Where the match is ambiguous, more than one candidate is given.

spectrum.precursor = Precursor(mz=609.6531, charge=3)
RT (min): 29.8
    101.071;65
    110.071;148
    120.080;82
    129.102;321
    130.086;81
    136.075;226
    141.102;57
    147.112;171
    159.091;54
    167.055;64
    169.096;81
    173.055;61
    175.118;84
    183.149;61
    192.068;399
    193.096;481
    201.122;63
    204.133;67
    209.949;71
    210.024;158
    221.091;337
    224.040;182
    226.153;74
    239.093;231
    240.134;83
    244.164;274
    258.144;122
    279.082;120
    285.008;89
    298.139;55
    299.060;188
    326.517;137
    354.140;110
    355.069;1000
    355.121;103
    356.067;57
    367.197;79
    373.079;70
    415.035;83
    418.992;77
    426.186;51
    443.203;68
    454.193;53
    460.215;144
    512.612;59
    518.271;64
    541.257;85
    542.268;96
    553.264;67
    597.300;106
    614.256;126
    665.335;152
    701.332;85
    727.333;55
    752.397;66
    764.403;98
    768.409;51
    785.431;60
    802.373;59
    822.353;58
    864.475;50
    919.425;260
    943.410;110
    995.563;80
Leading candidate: GYAPAEKDPISFHAVPK
How sure: 0.90
Runners-up: none
Modified residues: none
Chemical formula: C85H127N21O24
Calculated monoisotopic mass: 1825.9363 Da
Precursor error: +0.6 ppm
Explained intensity: 34%
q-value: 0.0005
Precursor neutral mass: 1825.937 Da
Peak assignments: 110.071 (imm(H)), 120.080 (imm(F)), 129.102 (y1-H2O), 130.086 (y1-NH3), 136.075 (imm(Y)), 147.112 (y1), 193.096 (a2), 221.091 (b2), 226.153 (y2-H2O), 240.134 (internal-APA), 244.164 (y2), 298.139 (internal-PAE), 443.203 (internal-SFHA), 460.215 (b5), 512.612 (y14+++), 541.257 (internal-PAEKD), 768.409 (y14++), 785.431 (y7), 995.563 (y9)

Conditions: The proteins were cleaved with trypsin. Run on Q Exactive HF.